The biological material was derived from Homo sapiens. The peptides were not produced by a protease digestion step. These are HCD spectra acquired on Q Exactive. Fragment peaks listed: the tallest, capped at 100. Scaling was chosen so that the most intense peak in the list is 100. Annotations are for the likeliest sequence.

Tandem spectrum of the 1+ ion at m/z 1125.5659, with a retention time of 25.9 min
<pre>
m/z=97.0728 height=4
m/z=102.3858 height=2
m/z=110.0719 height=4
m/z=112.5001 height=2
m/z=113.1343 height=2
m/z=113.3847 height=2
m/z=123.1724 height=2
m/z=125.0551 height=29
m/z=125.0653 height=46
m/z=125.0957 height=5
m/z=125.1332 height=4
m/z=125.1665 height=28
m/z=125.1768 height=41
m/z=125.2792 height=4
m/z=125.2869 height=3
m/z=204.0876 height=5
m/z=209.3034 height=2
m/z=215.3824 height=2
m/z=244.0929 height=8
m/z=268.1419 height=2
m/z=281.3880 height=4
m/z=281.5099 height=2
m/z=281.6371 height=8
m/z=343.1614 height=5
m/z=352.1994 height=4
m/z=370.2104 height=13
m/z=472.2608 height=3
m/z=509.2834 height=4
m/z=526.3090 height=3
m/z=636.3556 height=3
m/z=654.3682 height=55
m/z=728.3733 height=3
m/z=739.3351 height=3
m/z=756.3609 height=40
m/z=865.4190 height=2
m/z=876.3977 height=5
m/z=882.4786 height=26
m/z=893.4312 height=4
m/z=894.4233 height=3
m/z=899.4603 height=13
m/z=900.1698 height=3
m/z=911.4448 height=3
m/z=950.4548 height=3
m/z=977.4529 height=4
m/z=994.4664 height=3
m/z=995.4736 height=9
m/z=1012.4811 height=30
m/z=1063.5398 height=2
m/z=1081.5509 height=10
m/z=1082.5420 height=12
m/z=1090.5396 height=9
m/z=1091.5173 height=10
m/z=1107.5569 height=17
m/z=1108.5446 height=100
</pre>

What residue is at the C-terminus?
Residue: leucine or isoleucine (L/I).

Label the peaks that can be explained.
y3 +HTL = 370.21, y4 +R = 526.31, y5 +Q = 654.37, y7 +VE = 882.48, b2 +NE = 244.09, b3 +V = 343.16, b6 +EQR = 756.36, b8 +HT = 994.47, y3-H2O = 352.20, y4-NH3 = 509.28, y5-H2O = 636.36, b6-NH3 = 739.34, b7-NH3 = 876.40, a6 = 728.37, parent-H2O = 1107.56, parent-NH3 = 1108.54, Imm-H = 110.07

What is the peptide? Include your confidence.
NEVEQRHTL
Estimated confidence: 0.99

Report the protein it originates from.
Nucleoprotein TPR (TPR, P12270), residues 857 to 865.

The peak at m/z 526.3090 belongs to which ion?
The ion y4 accounts for m/z 526.3090: the last 4 residues (RHTL), charge 1+.